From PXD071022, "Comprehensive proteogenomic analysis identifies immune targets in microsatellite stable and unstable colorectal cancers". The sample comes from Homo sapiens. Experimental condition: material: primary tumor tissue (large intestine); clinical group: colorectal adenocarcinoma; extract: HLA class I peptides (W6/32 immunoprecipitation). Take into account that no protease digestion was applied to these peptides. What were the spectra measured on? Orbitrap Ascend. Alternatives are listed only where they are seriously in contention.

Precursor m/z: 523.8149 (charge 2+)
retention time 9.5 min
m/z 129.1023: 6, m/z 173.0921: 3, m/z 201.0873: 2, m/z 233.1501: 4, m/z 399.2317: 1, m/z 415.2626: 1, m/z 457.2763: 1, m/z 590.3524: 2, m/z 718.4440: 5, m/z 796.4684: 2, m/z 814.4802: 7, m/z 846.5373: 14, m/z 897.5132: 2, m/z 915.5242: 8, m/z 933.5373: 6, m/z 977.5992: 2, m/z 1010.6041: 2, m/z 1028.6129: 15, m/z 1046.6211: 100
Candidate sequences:
1. AEKKTKQTL: very strong, 99%
PTMs: none | Molecular formula: C45H83N13O15 | Precursor mass error: +2.0 ppm | Intensity explained: 83% | Backbone bonds with an ion: 5 of 8 | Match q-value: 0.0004 | Source protein: Ribosome quality control complex subunit NEMF (NEMF, O60524) | Species: Homo sapiens | Precursor neutral mass: 1045.615 Da | Order not fixed by the main ion series: A1-E2, T5-Q7
Peaks accounted for: 1046.6211 (precursor) | 846.5373 (y7) | 915.5242 (b8) | 814.4802 (b7) | 718.4440 (y6) | 233.1501 (y2) | 173.0921 (a2) | 590.3524 (y5) | 796.4684 (b7-H2O) | 897.5132 (b8-H2O) | 201.0873 (b2) | 415.2626 (y7-NH3 2+) | 457.2763 (b4) | 399.2317 (b7-NH3 2+)